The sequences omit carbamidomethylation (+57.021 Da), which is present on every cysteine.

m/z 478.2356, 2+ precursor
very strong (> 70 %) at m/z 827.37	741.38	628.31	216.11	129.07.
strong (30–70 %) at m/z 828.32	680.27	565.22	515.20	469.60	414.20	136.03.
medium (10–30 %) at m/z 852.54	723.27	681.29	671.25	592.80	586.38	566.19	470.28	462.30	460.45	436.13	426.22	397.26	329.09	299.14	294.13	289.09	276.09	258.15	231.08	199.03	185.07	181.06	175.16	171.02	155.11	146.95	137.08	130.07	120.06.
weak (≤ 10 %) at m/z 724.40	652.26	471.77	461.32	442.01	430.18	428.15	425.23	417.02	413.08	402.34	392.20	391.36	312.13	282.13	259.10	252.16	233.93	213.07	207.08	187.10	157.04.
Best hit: KFDEFNR (very high)
Modified residues: none
Formula: C43H62N12O13
Error: +0.7 ppm
Share of listed intensity explained: 33%
Bond coverage: 6 of 6
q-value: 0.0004
Source protein: Vacuolar-sorting protein BRO1 (BRO1, P48582)
Protein's organism: Saccharomyces cerevisiae
Neutral mass: 954.457 Da
Peak assignments: 827.37 (y6) | 680.27 (y5) | 469.60 (p-H2O 2+) | 828.32 (y6 iso1) | 414.20 (y6 2+) | 565.22 (y4) | 120.06 (F immonium) | 681.29 (y5 iso1) | 175.16 (y1) | 436.13 (y3) | 276.09 (b2) | 566.19 (y4 iso1) | 258.15 (b2-H2O) | 289.09 (y2) | 157.04 (y1-H2O)

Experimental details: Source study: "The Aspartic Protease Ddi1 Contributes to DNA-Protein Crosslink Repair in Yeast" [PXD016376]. Source organism: Saccharomyces cerevisiae. Conditions of this sample: material: chromatin fraction. Protease used: trypsin. Mass spectrometer Orbitrap Fusion, fragmentation HCD. Fragment m/z values are accurate only to about 0.5.